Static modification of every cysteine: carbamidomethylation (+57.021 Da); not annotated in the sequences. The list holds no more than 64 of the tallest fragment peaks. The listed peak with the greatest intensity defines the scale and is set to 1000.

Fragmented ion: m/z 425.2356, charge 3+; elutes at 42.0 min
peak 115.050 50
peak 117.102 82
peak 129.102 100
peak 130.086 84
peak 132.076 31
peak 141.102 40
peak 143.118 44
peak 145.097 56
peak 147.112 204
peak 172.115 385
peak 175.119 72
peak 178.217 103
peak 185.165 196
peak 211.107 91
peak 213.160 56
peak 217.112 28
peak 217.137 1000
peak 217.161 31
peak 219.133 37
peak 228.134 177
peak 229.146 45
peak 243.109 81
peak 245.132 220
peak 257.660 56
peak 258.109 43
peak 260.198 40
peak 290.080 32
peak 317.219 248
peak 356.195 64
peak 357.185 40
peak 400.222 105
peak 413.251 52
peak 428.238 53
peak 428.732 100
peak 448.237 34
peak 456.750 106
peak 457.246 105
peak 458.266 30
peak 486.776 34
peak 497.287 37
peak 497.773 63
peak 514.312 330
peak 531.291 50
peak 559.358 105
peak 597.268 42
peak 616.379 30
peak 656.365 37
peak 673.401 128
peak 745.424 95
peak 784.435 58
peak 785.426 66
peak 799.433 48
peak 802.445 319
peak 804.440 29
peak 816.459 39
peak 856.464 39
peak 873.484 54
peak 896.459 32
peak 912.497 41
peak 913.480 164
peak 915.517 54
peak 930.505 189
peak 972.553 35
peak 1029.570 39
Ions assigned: 147.112 -> y(1) +K, 260.198 -> y(2) +L, 317.219 -> y(3) +G, 559.358 -> y(4) +K[GG], 673.401 -> y(5) +N, 802.445 -> y(6) +E, 930.505 -> y(7) +Q, 1029.570 -> y(8) +V, 245.132 -> b(2) +MI, 129.102 -> y(1)-H2O, 130.086 -> y(1)-NH3, 784.435 -> y(6)-H2O, 912.497 -> y(7)-H2O, 913.480 -> y(7)-NH3, 456.750 -> y(7)-H2O 2+, 457.246 -> y(7)-NH3 2+, 217.137 -> a(2), 185.165 -> internal IV-CO, 213.160 -> internal IV, 228.134 -> internal VQ, 258.109 -> internal QE, 413.251 -> internal K[GG]GL
Top candidate: MIVQENK[GG]GLK (firm)
Modifications: a diglycine remnant of ubiquitin on K7; Monoisotopic mass: 1272.6860 Da; Mass error: -0.8 ppm; Matched intensity: 57%; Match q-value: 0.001; Protein: Armadillo repeat-containing protein 6 (ARMC6, Q6NXE6); Residues: 268-277; Organism: Homo sapiens; Precursor neutral mass: 1272.685 Da; Order not fixed by the main ion series: M1-I2

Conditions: The sample material stems from Homo sapiens. Conditions of this sample: strain: HEK293T; material: cells; genotype: mysterin RING finger mutant (H4014N) overexpression; extract: K-ε-GG ubiquitin remnant peptide enrichment. Proteolytic enzyme: trypsin. These are HCD spectra acquired on Orbitrap Fusion Lumos.